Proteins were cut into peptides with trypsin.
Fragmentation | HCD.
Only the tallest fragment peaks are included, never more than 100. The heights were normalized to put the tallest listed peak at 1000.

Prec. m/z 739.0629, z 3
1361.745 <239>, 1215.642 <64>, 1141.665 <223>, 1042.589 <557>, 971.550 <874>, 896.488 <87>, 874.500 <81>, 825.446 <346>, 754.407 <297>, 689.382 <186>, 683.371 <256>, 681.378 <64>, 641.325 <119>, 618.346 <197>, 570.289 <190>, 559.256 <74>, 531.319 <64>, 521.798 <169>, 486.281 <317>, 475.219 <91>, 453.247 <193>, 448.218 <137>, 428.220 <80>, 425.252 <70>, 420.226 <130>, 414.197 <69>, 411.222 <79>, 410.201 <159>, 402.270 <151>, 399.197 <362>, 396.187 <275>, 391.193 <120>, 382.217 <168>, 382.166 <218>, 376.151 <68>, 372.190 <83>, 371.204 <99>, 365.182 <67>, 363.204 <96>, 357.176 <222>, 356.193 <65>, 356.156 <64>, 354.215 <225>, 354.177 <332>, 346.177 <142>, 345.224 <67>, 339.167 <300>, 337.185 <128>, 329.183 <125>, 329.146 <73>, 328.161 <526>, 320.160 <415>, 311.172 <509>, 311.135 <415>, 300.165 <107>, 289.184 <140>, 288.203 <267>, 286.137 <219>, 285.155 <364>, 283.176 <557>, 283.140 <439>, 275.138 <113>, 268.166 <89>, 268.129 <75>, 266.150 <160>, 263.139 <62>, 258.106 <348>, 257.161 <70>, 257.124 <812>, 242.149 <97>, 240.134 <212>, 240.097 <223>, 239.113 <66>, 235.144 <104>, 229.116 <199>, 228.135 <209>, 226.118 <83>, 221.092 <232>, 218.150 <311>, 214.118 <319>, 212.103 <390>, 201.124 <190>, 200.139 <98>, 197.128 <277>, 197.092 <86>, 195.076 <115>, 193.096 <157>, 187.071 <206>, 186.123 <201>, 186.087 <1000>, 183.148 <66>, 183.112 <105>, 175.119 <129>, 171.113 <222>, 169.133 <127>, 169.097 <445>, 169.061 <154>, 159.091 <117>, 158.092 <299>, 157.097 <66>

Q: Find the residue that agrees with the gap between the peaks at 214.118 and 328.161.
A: The difference is 114.043, which corresponds to asparagine (N), residue mass 114.043.

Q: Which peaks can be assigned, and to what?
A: 218.15 -> y2 +AK | 289.18 -> y3 +A | 402.27 -> y4 +L | 531.32 -> y5 +E | 618.35 -> y6 +S | 689.38 -> y7 +A | 874.50 -> y8 +K(+57.02) | 971.55 -> y9 +P | 486.28 -> y9++ | 1042.59 -> y10 +A | 521.80 -> y10++ | 1141.67 -> y11 +V | 1361.75 -> y13 +GY | 681.38 -> y13++ | 214.12 -> b3 +AAA | 328.16 -> b4 +N | 399.20 -> b5 +A | 200.14 -> y2-H2O | 201.12 -> y2-NH3 | 311.14 -> b4-NH3 | 186.12 -> a3 | 300.17 -> a4 | 371.20 -> a5 | 228.14 -> internal GAV | 240.10 -> internal EGA-H2O | 257.12 -> internal AAN | 258.11 -> internal EGA | 268.17 -> internal VAP | 285.16 -> internal NAV | 320.16 -> internal VGY | 354.22 -> internal APK(+57.02) | 356.19 -> internal ANAV | 357.18 -> internal AVEG | 414.20 -> internal NAVE | 425.25 -> internal APK(+57.02)A | 570.29 -> internal PK(+57.02)ASE | 683.37 -> internal PK(+57.02)ASEL

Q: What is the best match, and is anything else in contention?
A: AAANAVEGAVGYVAPK(+57.02)ASELAAK
Certainty: strong, 90%